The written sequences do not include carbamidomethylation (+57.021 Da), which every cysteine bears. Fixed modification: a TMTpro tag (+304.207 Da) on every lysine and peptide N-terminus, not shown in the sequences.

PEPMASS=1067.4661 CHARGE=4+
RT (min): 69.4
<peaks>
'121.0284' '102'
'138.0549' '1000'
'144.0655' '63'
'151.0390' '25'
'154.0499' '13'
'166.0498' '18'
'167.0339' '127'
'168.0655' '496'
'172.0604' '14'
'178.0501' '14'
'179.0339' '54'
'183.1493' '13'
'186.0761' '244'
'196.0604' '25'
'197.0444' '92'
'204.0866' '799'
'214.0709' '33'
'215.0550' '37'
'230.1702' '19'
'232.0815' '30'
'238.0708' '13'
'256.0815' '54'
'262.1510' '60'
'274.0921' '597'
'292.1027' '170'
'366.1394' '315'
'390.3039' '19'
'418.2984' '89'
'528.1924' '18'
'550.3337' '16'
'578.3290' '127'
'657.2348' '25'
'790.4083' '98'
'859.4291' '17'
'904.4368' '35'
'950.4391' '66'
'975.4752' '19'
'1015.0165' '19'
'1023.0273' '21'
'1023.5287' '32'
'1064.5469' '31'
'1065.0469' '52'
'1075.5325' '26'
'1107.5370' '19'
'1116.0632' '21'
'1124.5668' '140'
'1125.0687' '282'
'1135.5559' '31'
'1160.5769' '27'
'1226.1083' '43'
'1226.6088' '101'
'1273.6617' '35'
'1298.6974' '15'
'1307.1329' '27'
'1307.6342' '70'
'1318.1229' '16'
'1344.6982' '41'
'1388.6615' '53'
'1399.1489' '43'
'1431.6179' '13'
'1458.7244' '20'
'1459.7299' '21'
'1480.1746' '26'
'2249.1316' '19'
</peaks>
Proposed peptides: {"LCPDCPLLAPLNDSR, glycosylated (about 2222 Da of glycan, composition uncertain)": "90%"}
Precursor neutral mass: 4265.835 Da
Fragment matches:
- 138.0549: HexNAc fragment
- 204.0866: HexNAc
- 274.0921: NeuAc-H2O
- 168.0655: HexNAc-2H2O
- 366.1394: HexHexNAc
- 1125.0687: Y1²⁺ 13C
- 186.0761: HexNAc-H2O
- 292.1027: NeuAc
- 1124.5668: Y1²⁺
- 578.3290: b_2
- 1226.6088: Y2²⁺ 13C
- 790.4083: b_4
- 418.2984: b_1
- 1307.6342: Y3²⁺ 13C
- 950.4391: b_5
- 144.0655: HexNAc fragment
- 262.1510: y_2
- 1226.1083: Y2²⁺
- 1344.6982: b_9
- 1273.6617: b_8
- 1023.5287: Y0²⁺ 13C
- 1160.5769: b_7
- 1307.1329: Y3²⁺
- 657.2348: HexHexNAcNeuAc
- 1023.0273: Y0²⁺
- 390.3039: a_1
- 528.1924: Hex2HexNAc
- 550.3337: a_2

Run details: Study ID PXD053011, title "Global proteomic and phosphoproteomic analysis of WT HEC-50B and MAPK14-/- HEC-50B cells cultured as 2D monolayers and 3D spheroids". The sample comes from Homo sapiens. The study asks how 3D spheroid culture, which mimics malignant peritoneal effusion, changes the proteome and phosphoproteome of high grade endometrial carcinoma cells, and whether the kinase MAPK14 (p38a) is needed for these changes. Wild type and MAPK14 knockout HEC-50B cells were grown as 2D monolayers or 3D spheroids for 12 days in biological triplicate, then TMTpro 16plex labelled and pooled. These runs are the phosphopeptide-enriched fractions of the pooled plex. Sample conditions: strain: HEC-50B; material: cells; time: 12 days culture; extract: phosphopeptides (Fe-NTA enrichment); mixed conditions: wild type and MAPK14 knockout, 2D monolayer and 3D spheroid; fraction: 3. Proteins were proteolysed with trypsin. Spectra from Orbitrap Exploris 480, fragmentation method HCD.